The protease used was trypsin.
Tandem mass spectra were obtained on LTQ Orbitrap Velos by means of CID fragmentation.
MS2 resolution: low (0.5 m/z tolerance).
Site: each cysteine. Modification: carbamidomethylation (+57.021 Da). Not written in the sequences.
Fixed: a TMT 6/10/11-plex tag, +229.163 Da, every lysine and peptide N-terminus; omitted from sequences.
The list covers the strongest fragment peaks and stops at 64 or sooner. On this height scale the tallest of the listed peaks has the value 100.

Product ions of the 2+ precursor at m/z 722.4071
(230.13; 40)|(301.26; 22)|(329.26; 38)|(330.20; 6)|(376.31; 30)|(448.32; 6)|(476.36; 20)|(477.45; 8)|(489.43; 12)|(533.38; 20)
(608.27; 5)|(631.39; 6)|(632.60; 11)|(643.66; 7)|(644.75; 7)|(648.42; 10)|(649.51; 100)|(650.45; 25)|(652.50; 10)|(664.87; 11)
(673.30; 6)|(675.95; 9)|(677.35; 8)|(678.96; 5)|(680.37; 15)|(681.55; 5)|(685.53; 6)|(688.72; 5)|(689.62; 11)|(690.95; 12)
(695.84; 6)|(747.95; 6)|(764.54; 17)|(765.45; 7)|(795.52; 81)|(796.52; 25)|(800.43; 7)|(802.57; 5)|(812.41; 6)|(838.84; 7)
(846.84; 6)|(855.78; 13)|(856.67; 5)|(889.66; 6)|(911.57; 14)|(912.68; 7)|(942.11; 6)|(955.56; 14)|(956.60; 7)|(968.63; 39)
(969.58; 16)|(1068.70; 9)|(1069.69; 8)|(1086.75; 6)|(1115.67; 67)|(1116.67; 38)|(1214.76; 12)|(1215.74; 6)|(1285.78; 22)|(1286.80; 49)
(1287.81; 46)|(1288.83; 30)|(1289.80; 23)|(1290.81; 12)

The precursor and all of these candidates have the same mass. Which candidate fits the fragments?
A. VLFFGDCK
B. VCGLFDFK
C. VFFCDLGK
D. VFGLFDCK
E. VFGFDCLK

Selected: E, VFGFDCLK.

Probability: 0.99
Fragment matches: {"301.26": "a1", "329.26": "b1", "376.31": "y1", "448.32": "a2", "476.36": "b2", "477.45": "b2 isotope", "489.43": "y2", "533.38": "b3", "631.39": "y3-H2O", "649.51": "y3", "650.45": "y3 isotope", "652.50": "a4", "680.37": "b4", "681.55": "b4 isotope", "764.54": "y4", "765.45": "y4 isotope", "795.52": "b5", "796.52": "b5 isotope", "911.57": "y5", "912.68": "y5 isotope", "955.56": "b6", "956.60": "b6 isotope", "968.63": "y6", "969.58": "y6 isotope", "1068.70": "b7", "1115.67": "y7", "1116.67": "y7 isotope"}